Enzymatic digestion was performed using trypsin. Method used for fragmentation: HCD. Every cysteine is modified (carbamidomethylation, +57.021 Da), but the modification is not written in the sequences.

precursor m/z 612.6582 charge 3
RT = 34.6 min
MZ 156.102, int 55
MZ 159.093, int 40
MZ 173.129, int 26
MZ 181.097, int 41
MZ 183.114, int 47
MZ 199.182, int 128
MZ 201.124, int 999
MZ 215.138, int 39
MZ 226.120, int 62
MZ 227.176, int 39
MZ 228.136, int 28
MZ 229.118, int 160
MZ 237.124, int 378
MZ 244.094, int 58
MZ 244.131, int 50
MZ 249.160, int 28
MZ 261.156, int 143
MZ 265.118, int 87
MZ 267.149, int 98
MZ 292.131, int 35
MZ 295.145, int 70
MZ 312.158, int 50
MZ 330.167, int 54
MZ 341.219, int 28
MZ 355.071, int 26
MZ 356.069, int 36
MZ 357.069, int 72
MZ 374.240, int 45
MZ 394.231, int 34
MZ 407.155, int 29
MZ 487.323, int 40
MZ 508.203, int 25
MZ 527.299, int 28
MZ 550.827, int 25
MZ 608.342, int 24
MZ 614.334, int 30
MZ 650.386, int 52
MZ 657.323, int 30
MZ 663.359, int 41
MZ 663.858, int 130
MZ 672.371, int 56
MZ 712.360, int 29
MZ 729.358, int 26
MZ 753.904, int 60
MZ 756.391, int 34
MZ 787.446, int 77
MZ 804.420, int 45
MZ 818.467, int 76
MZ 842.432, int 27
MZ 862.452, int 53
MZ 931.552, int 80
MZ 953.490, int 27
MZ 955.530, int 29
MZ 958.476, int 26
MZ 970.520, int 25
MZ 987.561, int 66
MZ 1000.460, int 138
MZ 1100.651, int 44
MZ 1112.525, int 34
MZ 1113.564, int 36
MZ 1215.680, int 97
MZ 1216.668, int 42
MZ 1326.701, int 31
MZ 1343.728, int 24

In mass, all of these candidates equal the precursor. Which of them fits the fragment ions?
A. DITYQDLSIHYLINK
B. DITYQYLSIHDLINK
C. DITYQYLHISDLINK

Answer: A

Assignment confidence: 99%
Matched peaks: y2 at 261.156; y3 at 374.240; y4 at 487.323; y5 at 650.386; y6 at 787.446; y6(2+) at 394.231; y8 at 987.561; y9 at 1100.651; y9(2+) at 550.827; y10 at 1215.680; y10(2+) at 608.342; y11 at 1343.728; y11(2+) at 672.371; y12(2+) at 753.904; y13(2+) at 804.420; b2 at 229.118; b3 at 330.167; y2-NH3 at 244.131; y8-NH3 at 970.520; y11-NH3 at 1326.701; y11-H2O(2+) at 663.359; y11-NH3(2+) at 663.858; b3-H2O at 312.158; a2 at 201.124; int LI-CO at 199.182; int IT at 215.138; int LI at 227.176; int IN at 228.136; int TY-CO at 237.124; int QD at 244.094; int TY at 265.118; int YQ at 292.131; int LIN at 341.219; int YQD at 407.155; int TYQD at 508.203; int IHYL at 527.299